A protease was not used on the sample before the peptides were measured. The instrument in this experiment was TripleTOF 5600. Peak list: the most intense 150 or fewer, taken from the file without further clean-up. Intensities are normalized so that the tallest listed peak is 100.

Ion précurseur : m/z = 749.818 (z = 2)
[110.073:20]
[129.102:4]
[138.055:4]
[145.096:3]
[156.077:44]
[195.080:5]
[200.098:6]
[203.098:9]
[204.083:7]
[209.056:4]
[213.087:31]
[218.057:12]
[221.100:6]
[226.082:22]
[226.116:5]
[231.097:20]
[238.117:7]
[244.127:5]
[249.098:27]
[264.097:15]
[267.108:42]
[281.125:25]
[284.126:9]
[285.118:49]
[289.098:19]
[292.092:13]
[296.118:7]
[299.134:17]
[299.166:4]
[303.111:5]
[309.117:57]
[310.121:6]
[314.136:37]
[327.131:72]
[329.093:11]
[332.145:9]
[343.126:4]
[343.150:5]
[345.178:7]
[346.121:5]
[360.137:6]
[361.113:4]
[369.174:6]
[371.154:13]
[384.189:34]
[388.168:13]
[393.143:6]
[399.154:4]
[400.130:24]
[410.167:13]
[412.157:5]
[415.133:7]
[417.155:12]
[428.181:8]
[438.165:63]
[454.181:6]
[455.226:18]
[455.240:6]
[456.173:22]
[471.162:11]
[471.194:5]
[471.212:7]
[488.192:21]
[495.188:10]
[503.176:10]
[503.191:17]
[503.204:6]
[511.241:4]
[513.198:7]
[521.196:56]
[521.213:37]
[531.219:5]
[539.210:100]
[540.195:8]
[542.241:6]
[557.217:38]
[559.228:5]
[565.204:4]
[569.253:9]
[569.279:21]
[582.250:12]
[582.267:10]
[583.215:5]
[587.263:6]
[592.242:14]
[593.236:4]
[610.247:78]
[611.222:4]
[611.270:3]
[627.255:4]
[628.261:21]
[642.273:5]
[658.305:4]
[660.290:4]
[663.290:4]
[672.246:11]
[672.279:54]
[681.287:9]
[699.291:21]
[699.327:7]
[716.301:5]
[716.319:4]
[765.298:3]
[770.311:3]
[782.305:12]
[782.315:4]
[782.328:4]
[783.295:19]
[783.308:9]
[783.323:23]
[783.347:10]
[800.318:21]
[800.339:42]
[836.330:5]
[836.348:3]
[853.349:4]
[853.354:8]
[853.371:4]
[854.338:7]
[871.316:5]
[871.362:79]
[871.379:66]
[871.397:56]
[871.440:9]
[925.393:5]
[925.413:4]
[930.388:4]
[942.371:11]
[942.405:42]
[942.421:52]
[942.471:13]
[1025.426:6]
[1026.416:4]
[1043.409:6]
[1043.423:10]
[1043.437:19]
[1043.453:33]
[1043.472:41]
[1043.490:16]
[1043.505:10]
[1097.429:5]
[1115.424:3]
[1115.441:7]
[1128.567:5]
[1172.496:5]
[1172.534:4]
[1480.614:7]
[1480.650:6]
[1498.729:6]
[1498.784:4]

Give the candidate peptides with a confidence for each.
{"(-17.03)-QNTETAAQCNAVEH": "99%"}

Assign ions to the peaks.
y1: 156.077
y2: 285.118
y3: 384.189
y4: 455.226
y5: 569.279
y6: 672.279
y7: 800.339
y8: 871.379
y9: 942.405
y10: 1043.453
y11: 1172.496
b2: 226.082
b3: 327.131
b4: 456.173
b5: 557.217
b6: 628.261
b7: 699.291
b11: 1115.441
y2-H2O: 267.108
y7-H2O: 782.328
y7-NH3: 783.323
y8-H2O: 853.354
y8-NH3: 854.338
y9-NH3: 925.393
b2-NH3: 209.056
b3-H2O: 309.117
b4-H2O: 438.165
b5-H2O: 539.210
b5-NH3: 540.195
b6-H2O: 610.247
b6-NH3: 611.222
b7-H2O: 681.287
b11-H2O: 1097.429
a3: 299.134
a4: 428.181
int. TE-H2O: 213.087
int. TE: 231.097
int. CNA: 289.098
int. AQC: 303.111
int. TET-H2O: 314.136
int. TET: 332.145
int. QCN: 346.121
int. CNAV: 388.168
int. AQCN: 417.155
imm H: 110.073
b3-H2O+i: 310.121

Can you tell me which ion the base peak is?
It is b5-H2O at m/z 539.210: the first 5 residues (QNTET), charge 1+ after loss of water.

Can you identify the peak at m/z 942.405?
The ion y9 accounts for m/z 942.405: the last 9 residues (AAQCNAVEH), charge 1+.